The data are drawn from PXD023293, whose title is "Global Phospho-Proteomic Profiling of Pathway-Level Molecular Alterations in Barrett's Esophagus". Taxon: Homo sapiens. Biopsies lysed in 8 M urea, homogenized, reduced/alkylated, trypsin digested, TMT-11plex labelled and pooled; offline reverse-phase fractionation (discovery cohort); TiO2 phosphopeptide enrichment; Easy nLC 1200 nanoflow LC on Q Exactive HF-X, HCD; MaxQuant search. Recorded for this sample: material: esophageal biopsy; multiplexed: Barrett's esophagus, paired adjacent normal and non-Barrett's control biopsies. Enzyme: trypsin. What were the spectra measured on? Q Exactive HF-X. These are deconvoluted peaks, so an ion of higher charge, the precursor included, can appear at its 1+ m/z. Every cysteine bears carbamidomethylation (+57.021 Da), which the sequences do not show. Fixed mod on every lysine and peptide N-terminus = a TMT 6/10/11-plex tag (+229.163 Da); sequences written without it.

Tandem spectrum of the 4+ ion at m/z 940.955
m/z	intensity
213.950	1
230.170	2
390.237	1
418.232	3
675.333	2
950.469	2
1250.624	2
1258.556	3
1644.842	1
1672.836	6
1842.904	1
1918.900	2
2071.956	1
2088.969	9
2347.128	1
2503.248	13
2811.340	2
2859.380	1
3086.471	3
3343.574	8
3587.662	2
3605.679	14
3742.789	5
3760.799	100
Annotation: y10 950.47, y13 1250.62, y20 1918.90, y22 2088.97, y24 2503.25, y28 2859.38, y31 3086.47, y34 3343.57, b2 418.23, b5 675.33, b12 1258.56, b14 1672.84, b16 1842.90, b26 2811.34, y22-NH3 2071.96, a2 390.24, a14 1644.84, p 3760.80, intact tag 230.17
Interpretation: GMP[+15.9949]GSP[+15.9949]GGPGSDGKP[+15.9949]GPP[+15.9949]GSQGESGRP[+15.9949]GPP[+15.9949]GPSGPR (confidence 20%); or GMP[+15.9949]GSPGGP[+15.9949]GSDGKP[+15.9949]GPP[+15.9949]GSQGESGRP[+15.9949]GPP[+15.9949]GPSGPR (confidence 5%)
Observed mass: 3759.791 Da